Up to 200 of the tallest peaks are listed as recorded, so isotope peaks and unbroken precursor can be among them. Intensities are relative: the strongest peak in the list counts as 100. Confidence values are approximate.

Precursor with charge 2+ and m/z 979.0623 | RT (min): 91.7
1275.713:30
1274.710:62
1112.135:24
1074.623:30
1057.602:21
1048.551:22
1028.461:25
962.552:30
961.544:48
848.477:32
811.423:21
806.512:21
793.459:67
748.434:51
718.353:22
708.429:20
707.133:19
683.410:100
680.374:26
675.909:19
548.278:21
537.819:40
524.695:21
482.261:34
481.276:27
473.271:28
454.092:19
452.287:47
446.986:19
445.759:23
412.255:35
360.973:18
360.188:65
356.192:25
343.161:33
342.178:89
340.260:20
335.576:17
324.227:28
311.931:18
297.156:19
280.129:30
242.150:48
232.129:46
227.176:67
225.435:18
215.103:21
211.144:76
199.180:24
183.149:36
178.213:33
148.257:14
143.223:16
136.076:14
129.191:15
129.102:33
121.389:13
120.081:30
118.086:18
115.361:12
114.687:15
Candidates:
- ILIAGGPGNPALAEPLIQNV (99%)
Modified residues: none
Monoisotopic mass: 1956.1044 Da
Precursor error: +2.9 ppm
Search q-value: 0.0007
Precursor neutral mass: 1956.110 Da
Fragment matches: y1 at 118.086; a2 at 199.180; y2-NH3 at 215.103; b2 at 227.176; y2 at 232.129; int. IAG at 242.150; int. PLI at 324.227; b3 at 340.260; y3-H2O at 342.178; y3-NH3 at 343.161; int. IQN at 356.192; y3 at 360.188; int. PLIQ at 452.287; y4 at 473.271; int. PALAE at 482.261; y6 at 683.410; b9 at 793.459; b11 at 961.544; b11 M+1 at 962.552; b12-NH3 at 1057.602; b12 at 1074.623; b14 at 1274.710; b14 M+1 at 1275.713

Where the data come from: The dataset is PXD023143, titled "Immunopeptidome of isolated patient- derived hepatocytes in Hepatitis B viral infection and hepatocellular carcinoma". Species: Homo sapiens. The peptides went into the measurement without being digested by a protease. The spectra come from Orbitrap Fusion Lumos, and fragmentation was by HCD.